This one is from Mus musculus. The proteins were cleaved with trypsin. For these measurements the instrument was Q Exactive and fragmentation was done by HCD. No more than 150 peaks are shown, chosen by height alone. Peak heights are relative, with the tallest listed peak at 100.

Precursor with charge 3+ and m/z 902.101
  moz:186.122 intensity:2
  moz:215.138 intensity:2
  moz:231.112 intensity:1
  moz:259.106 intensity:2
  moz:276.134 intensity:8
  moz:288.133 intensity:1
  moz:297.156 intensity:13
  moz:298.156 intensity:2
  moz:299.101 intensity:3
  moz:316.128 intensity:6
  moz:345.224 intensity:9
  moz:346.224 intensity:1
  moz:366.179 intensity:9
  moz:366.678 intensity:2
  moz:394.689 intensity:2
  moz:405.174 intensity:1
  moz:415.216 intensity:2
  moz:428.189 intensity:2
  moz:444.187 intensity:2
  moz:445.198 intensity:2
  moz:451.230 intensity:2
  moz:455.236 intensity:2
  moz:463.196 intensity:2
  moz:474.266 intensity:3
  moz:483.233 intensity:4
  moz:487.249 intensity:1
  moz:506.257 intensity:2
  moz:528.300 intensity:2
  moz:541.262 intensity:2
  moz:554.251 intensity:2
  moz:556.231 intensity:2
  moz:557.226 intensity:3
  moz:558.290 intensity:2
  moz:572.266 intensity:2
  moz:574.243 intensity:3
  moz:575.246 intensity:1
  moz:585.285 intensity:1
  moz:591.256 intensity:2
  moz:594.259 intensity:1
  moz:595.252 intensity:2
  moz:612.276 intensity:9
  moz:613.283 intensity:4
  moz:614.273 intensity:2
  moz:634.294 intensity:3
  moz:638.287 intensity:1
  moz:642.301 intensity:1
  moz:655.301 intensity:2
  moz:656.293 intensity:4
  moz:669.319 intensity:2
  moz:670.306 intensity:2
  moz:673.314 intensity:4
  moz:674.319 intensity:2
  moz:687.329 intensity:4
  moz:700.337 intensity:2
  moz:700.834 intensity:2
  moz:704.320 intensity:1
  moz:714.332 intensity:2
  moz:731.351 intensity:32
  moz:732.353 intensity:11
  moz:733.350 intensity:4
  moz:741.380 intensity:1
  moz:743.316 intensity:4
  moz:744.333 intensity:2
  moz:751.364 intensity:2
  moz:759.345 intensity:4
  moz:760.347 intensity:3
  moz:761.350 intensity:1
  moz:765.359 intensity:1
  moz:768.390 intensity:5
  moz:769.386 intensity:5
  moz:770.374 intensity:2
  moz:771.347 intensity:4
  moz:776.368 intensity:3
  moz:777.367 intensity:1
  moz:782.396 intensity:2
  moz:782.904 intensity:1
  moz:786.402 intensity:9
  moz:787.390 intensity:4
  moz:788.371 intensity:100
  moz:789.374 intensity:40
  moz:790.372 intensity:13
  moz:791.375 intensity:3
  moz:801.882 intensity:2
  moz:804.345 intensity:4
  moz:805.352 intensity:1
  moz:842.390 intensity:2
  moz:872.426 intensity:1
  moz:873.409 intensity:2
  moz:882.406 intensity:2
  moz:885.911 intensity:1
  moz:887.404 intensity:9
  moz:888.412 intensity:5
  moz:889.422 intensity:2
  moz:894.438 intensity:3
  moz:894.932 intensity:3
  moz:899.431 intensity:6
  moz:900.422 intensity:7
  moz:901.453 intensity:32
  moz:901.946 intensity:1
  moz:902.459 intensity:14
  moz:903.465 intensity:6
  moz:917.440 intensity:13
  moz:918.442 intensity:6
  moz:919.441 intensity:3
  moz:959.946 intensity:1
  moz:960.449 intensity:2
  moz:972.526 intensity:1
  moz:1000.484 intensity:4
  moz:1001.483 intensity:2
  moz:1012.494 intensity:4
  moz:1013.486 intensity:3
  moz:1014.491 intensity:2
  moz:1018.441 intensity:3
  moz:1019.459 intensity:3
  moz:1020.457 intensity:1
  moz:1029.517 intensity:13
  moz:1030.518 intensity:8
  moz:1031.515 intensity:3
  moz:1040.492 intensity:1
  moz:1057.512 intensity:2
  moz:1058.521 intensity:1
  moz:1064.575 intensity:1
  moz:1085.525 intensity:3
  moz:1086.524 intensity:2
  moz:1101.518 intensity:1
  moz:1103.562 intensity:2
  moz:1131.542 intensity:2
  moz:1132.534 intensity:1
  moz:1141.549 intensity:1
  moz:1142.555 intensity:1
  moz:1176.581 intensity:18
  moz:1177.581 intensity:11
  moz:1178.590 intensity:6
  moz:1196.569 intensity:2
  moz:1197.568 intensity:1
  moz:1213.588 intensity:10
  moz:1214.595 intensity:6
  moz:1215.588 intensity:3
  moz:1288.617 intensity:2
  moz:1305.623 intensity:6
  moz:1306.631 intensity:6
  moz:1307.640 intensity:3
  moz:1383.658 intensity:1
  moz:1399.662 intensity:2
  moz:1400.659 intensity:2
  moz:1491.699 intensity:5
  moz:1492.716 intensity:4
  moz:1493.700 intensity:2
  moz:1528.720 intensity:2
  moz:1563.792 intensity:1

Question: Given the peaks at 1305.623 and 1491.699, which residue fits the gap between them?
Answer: The residue mass of tryptophan (W) is 186.079, which matches the gap of 186.076.

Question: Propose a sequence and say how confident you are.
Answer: ITGTNAEVMPAQWEFQIGPC[Carbamidomethyl]EGIR (0.99)

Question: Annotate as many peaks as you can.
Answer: 215.14 = b2, 276.13 = int. FQ, 288.13 = int. WE-CO, 297.16 = int. PAQ, 298.16 = int. PAQ 13C, 316.13 = int. WE, 345.22 = y3, 346.22 = y3 13C, 366.18 = y6++, 366.68 = y6++ 13C, 394.69 = y7++, 405.17 = int. EFQ, 444.19 = int. QWE, 451.23 = y8++, 463.20 = int. WEF, 474.27 = y4, 483.23 = int. PAQW, 487.25 = b5, 506.26 = y9-H2O++, 541.26 = b6-NH3, 558.29 = b6, 591.26 = int. QWEF, 612.28 = int. PAQWE, 613.28 = int. PAQWE 13C, 634.29 = y5, 669.32 = b7-H2O, 670.31 = b7-NH3, 687.33 = b7, 714.33 = y6-NH3, 731.35 = y6, 732.35 = y6 13C, 733.35 = y6 13C2, 759.35 = int. PAQWEF, 760.35 = int. PAQWEF 13C, 761.35 = int. PAQWEF 13C2, 768.39 = b8-H2O, 771.35 = y7-NH3, 786.40 = b8, 788.37 = y7, 789.37 = y7 13C, 790.37 = y7 13C2, 791.38 = y7 13C3, 801.88 = y13-NH3++, 885.91 = y15-NH3++, 894.44 = y15++, 894.93 = y15++ 13C, 899.43 = b9-H2O, 900.42 = b9-NH3, 917.44 = b9, 918.44 = b9 13C, 919.44 = b9 13C2, 959.95 = y16++, 960.45 = y16++ 13C, 1000.48 = y17-H2O++, 1012.49 = y9-NH3, 1029.52 = y9, 1030.52 = y9 13C, 1031.52 = y9 13C2, 1085.53 = b11, 1086.52 = b11 13C, 1176.58 = y10, 1177.58 = y10 13C, 1178.59 = y10 13C2, 1196.57 = b12-NH3, 1197.57 = b12-NH3 13C, 1213.59 = b12, 1214.60 = b12 13C, 1215.59 = b12 13C2, 1288.62 = y11-NH3, 1305.62 = y11, 1306.63 = y11 13C, 1307.64 = y11 13C2, 1399.66 = b13, 1400.66 = b13 13C, 1491.70 = y12, 1528.72 = b14

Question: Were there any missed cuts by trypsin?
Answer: Zero missed sites.